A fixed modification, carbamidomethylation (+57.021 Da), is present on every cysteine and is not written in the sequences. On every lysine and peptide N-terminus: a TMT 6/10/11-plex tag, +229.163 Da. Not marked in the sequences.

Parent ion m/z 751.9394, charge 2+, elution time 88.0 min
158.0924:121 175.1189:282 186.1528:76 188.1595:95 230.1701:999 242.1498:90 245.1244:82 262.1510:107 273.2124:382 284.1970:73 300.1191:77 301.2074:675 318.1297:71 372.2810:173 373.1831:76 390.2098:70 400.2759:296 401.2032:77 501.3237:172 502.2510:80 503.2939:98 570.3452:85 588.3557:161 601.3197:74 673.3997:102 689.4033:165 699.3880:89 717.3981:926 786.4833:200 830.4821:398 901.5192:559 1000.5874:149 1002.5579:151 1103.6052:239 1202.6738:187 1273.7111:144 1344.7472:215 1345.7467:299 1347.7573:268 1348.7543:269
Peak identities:
175.1189 y1
262.1510 y2
390.2098 y3
503.2939 y4
673.3997 y6
786.4833 y7
1002.5579 y9
1103.6052 y10
1202.6738 y11
301.2074 b1
400.2759 b2
501.3237 b3
588.3557 b4
717.3981 b5
830.4821 b6
901.5192 b7
1000.5874 b8
158.0924 y1-NH3
245.1244 y2-NH3
373.1831 y3-NH3
570.3452 b4-H2O
699.3880 b5-H2O
273.2124 a1
372.2810 a2
689.4033 a5
242.1498 int. LQ
284.1970 int. IAV
300.1191 int. TSE-H2O
318.1297 int. TSE
401.2032 int. SEIA
230.1701 intact tag
Candidates, best first: {"AVTSEIAVLQSR": "confident, 99%"}
Modified residues: only the fixed ones
Chemical formula: C62[13C]4H116N17[15N]O21
Calculated mass: 1501.8667 Da
Error: -1.6 ppm
Backbone bonds with an ion: 11 of 11
Protein match: Dolichyl-diphosphooligosaccharide--protein glycosyltransferase subunit 1 (Rpn1, Q91YQ5)
Residues: 526-537
Species: Mus musculus
Precursor neutral mass: 1501.864 Da

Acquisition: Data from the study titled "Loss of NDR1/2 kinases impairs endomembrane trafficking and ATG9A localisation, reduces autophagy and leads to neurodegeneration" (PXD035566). The origin of the sample is Mus musculus. Sample details: strain: C57BL/6J background; material: hippocampus; time: postnatal day 20; extract: total proteome (phospho-enrichment flow-through), high-pH reversed-phase fraction; tmt mix: 5 control and 5 Ndr1/2 double knockout hippocampi; fraction: high-pH fraction 4. Protein cleavage by trypsin. The mass spectrometer used was Orbitrap Eclipse, with HCD as the fragmentation method.